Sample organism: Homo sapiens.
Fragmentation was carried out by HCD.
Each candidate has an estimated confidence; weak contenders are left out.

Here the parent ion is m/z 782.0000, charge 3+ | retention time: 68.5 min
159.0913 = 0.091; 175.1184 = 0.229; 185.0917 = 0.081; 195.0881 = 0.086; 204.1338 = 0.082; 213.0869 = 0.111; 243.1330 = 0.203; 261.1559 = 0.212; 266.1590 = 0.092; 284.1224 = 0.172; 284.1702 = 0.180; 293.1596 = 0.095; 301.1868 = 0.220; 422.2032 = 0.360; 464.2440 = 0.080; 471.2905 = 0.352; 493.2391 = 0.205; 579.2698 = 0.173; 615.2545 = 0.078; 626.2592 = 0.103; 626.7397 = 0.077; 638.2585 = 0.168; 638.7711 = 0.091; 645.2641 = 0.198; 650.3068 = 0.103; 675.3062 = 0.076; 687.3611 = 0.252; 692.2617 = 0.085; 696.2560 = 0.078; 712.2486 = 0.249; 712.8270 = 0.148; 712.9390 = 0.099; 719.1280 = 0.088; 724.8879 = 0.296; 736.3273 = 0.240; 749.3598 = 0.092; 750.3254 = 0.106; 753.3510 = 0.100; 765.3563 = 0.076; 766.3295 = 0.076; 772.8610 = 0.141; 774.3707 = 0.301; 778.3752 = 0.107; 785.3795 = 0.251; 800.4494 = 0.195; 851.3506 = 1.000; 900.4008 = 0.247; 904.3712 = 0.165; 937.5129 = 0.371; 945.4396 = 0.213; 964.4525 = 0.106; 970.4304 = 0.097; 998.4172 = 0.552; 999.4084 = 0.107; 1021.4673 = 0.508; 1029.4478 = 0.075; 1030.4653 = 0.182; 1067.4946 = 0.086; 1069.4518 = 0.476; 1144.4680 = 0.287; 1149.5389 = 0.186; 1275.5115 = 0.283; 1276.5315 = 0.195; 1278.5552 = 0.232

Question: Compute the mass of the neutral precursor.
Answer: 2342.978 Da, where the mass equals 3 times (m/z − 1.00728).

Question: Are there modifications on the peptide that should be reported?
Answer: Affirmative: acetylation on the N-terminus.

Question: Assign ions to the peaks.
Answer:
266.1590: y2-H2O
284.1702: y2
293.1596: b2
422.2032: b3
493.2391: b4
638.2585: y11^2
736.3273: b7
785.3795: y7
851.3506: b8
900.4008: y8
998.4172: b9
1029.4478: y9
1069.4518: b10
1144.4680: y10
1275.5115: y11

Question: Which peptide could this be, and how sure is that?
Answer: [Acetyl]-LHEAGGEDFAMDEDGDESIHK (high, 90%)

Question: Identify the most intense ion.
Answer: Ion b8 is the peak at m/z 851.3506: the first 8 residues (LHEAGGED), charge 1+.

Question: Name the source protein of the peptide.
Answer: RNA-binding protein 8A (RBM8A, Q9Y5S9), residues 7 to 27.

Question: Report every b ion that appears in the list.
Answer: b2, b3, b4, b7, b8, b9 and b10.